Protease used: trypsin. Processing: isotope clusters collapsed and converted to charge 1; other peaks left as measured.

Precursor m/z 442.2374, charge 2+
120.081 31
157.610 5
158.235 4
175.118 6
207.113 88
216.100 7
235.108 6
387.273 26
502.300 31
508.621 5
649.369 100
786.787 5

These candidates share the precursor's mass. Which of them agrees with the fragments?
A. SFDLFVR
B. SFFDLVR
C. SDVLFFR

The answer is B.

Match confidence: near certain
Fragment annotation: y5 = 649.369, a2 = 207.113, imm(F) = 120.081, y4 = 502.300, y3 = 387.273, y1 = 175.118, b2 = 235.108